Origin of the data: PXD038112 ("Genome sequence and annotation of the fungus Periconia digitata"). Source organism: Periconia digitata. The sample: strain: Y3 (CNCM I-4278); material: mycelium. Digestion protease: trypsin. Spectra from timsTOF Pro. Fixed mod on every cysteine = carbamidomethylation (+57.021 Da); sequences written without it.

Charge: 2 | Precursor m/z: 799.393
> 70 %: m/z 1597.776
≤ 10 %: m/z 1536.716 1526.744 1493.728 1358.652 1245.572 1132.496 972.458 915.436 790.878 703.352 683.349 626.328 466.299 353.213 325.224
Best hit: APALLCGPDQLEDAK
Estimated probability: 0.99
Modifications: only the fixed ones
Explained intensity: 98%
Bonds covered: 7 of 14
Protein match: Uncharacterized protein (PDIGIT_LOCUS11488, A0A9W4XRV3)
Position in protein: 401-415
Taxon: Periconia digitata
Specificity: one end was not made by the enzyme
Order not fixed by the main ion series: P2-A3, P8-D9, Q10-K15
Explained peaks:
- 325.224: a4
- 353.213: b4
- 466.299: b5
- 626.328: b6
- 683.349: b7
- 703.352: y6
- 790.878: precursor-NH3++
- 915.436: y8
- 972.458: y9
- 1132.496: y10
- 1245.572: y11
- 1358.652: y12
- 1526.744: y14
- 1597.776: precursor